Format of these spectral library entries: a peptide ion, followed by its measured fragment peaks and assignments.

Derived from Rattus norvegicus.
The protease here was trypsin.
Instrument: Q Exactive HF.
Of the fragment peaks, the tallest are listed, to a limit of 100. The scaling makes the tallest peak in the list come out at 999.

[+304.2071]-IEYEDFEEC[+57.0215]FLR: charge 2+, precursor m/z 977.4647
116.071	11	?
120.081	88	immonium F
136.076	14	immonium Y
158.092	18	y1-NH3
175.119	125	y1
230.170	43	?
232.177	12	?
233.180	30	?
271.176	22	y2-NH3
277.118	13	int. FE
280.111	12	int. C[+57.0215]F-CO
288.203	16	y2
305.214	79	cleaved tag
308.106	14	int. C[+57.0215]F
323.225	14	?
390.303	90	a1
392.145	11	int. EDF
418.246	18	y3-NH3
418.298	146	b1
421.188	11	int. C[+57.0215]FL
435.271	25	y3
519.346	14	a2
547.341	102	b2
578.275	23	y4-NH3
595.302	131	y4
684.253	10	?
710.405	48	b3
724.345	134	y5
813.293	10	?
839.447	56	b4
853.386	30	y6
954.474	191	b5
983.429	11	y7-NH3
1000.455	472	y7
1073.548	10	a6
1098.458	26	y8-NH3
1101.542	63	b6
1115.483	107	y8
1230.585	60	b7
1244.525	51	y9
1359.629	49	b8
1362.807	17	?
1407.589	134	y10
1428.649	14	?
1518.623	30	y11-H2O
1520.656	16	?
1536.631	143	y11
1649.714	30	?
1702.775	11	?
1707.758	12	?
1722.752	37	?
1725.762	27	?
1776.763	76	?
1779.776	97	?
1793.786	534	?
1797.799	432	?
1822.783	35	?
1825.794	30	?
1862.913	19	?
1936.910	35	?
1953.921	999	parent
Certainty: confident, 99%

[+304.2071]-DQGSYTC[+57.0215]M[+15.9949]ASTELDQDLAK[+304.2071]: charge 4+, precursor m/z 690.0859
110.071	120	?
120.081	74	?
136.076	371	immonium Y
138.055	121	?
153.066	38	?
159.092	43	?
168.065	57	?
171.076	36	?
175.119	52	?
186.076	37	?
201.123	68	int. LD-CO
204.087	200	?
219.080	39	int. M[+15.9949]A
227.066	50	?
229.118	52	int. LD
230.170	93	?
231.098	48	int. TE
232.177	37	?
233.180	79	?
244.093	134	int. DQ
295.174	40	?
300.119	40	?
305.214	120	cleaved tag
308.072	47	int. C[+57.0215]M[+15.9949]
323.225	152	?
340.150	32	?
342.093	100	?
348.256	80	?
357.176	32	int. LDQ
359.120	88	int. DQD
379.111	40	int. C[+57.0215]M[+15.9949]A
388.288	60	?
390.303	35	?
401.730	53	?
418.298	67	?
420.241	97	b1
440.283	54	?
442.273	36	?
450.317	32	?
451.320	849	y1
452.283	44	?
472.204	52	int. LDQD
480.159	31	int. TC[+57.0215]M[+15.9949]A
521.354	33	?
522.357	999	y2
524.780	39	?
548.300	71	b2
561.347	42	?
565.365	31	?
589.341	78	?
603.378	55	?
605.321	135	b3
619.336	59	?
635.441	218	y3
662.419	50	?
664.363	92	a4
672.398	31	?
674.343	231	b4-H2O
688.411	34	?
692.353	415	b4
750.468	155	y4
775.369	32	?
784.427	85	?
802.453	33	?
827.422	76	a5
837.405	143	b5-H2O
855.417	355	b5
861.501	36	y5-NH3
878.527	34	y5
919.495	42	?
938.453	205	b6-H2O
956.463	365	b6
971.413	33	?
993.555	42	y6
1007.475	121	?
1025.484	70	?
1031.527	56	?
1048.553	48	?
1098.484	95	b7-H2O
1109.700	89	?
1116.495	123	b7
1154.510	72	?
1154.656	70	?
1157.671	80	?
1172.522	112	?
1217.644	40	?
1219.634	86	?
1220.624	98	?
1223.636	271	?
1245.520	84	b8-H2O
1263.530	117	b8
1270.570	59	b9-CH4SO
1314.793	239	?
1316.556	78	b9-H2O
1334.566	144	b9
1385.577	37	?
1403.589	40	b10-H2O
1468.617	37	?
1486.627	32	?
2755.556	63	?
Certainty: confident, 99%

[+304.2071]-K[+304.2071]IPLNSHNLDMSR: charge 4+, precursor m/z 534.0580
110.071	999	immonium H
112.087	23	immonium R-NH3
158.093	58	y1-NH3
175.119	167	y1
179.093	23	?
183.149	75	int. IP-CO
197.103	58	int. SH-CO
200.139	27	int. LN-CO
207.088	27	int. SH-H2O
211.144	46	int. IP
225.098	45	int. SH
228.134	46	int. LN
230.170	38	?
233.180	32	?
245.124	72	y2-NH3
252.109	42	int. HN
262.151	43	y2
305.214	63	cleaved tag
325.187	65	int. PLN
339.141	28	int. NSH
343.161	31	int. NLD
375.181	38	y3-H2O
376.165	42	y3-NH3
388.288	88	?
393.191	436	y3
425.303	59	?
451.321	32	?
491.192	32	y4-NH3
508.219	234	y4
576.381	28	?
577.379	93	?
579.390	23	?
580.391	31	?
581.013	45	b10³⁺
581.392	82	?
608.382	33	?
621.303	331	y5
631.286	45	?
662.470	59	?
663.323	24	int. PLNSHN
689.463	34	?
690.465	109	?
693.475	54	?
694.478	77	?
701.292	30	?
709.522	27	a1
717.335	26	y6-H2O
718.319	152	y6-NH3
721.470	35	?
735.345	836	y6
737.516	299	b1
746.314	70	?
822.605	127	a2
850.601	879	b2
855.379	48	y7-NH3
872.404	344	y7
900.600	29	?
905.601	77	?
909.614	64	?
942.416	29	y8-NH3
959.436	222	y8
1013.643	41	?
1016.652	91	?
1032.743	131	a4
1056.453	55	y9-NH3
1060.737	342	b4
1066.738	132	?
1073.479	254	y9
1077.764	32	?
1083.665	27	?
1087.678	34	?
1101.675	58	?
1105.691	46	?
1146.785	52	a5
1174.780	550	b5
1186.564	65	y10
1211.747	38	?
1213.751	40	?
1233.818	169	a6
1243.802	187	b6-H2O
1261.813	488	b6
1266.593	125	y11-NH3
1283.617	485	y11
1335.839	45	?
1353.849	74	?
1370.877	100	?
1396.704	72	y12
1512.913	125	b8
1583.898	27	?
1600.051	29	?
1724.002	24	b10-NH3
1812.945	81	?
1819.970	66	?
1955.052	51	?
1959.061	92	?
1973.079	161	?
1976.087	171	?
2098.174	26	?
2116.185	45	?
2133.214	157	parent
Certainty: confident, 99%

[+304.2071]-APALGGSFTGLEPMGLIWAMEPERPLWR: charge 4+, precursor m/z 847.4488
120.081	296	immonium F
143.118	22	int. LG-CO
153.102	12	?
171.113	16	int. LG
175.119	56	y1
184.071	25	int. GGS-H2O
201.105	17	int. PM-CO
202.082	11	int. GGS
207.112	16	?
229.100	11	int. PM
231.112	14	int. FT-H2O
249.123	15	int. FT
272.160	15	int. TGL
286.122	33	int. PMG
288.134	14	?
297.155	11	?
303.146	10	?
318.145	16	?
340.132	10	?
348.256	17	a1
371.210	31	int. IWA
375.166	12	?
376.251	143	b1
397.153	12	?
399.204	52	int. PMGL
484.295	10	int. LIWA
510.238	12	?
512.289	22	int. PMGLI
516.346	17	a3
544.341	274	b3
571.335	48	y4
629.430	19	a4
657.425	208	b4
692.426	23	?
698.365	13	int. PMGLIW
714.446	163	b5
727.436	36	y5
769.405	10	?
771.468	153	b6
789.478	40	?
790.427	27	?
830.505	42	a7
840.489	192	b7-H2O
858.500	175	b7
886.531	66	?
903.510	35	?
936.505	41	y7-NH3
953.531	69	y7
959.562	26	?
977.572	13	a8
987.558	35	b8-H2O
1005.568	25	b8
1029.491	12	?
1065.549	15	y8-NH3
1070.595	25	?
1088.605	58	b9-H2O
1106.615	44	b9
1117.632	22	?
1127.616	12	?
1135.587	24	?
1145.626	52	b10-H2O
1153.602	13	?
1163.638	18	b10
1196.588	23	y9-NH3
1213.613	15	y9
1267.625	30	y10-NH3
1284.651	35	y10
1453.703	34	y11-NH3
1470.730	93	y11
1566.788	11	y12-NH3
1583.814	67	y12
1696.898	22	y13
1753.919	105	y14
1884.959	59	y15
1964.992	42	y16-NH3
1982.011	999	y16
2093.043	74	y17-H2O
2111.054	232	y17
2224.139	117	y18
2263.145	13	y19-H2O
2281.159	371	y19
2338.185	14	?
2364.191	19	y20-H2O
2382.208	273	y20
2529.275	49	y21
2541.350	67	?
2616.305	11	y22
2730.349	15	y24
Certainty: confident, 99%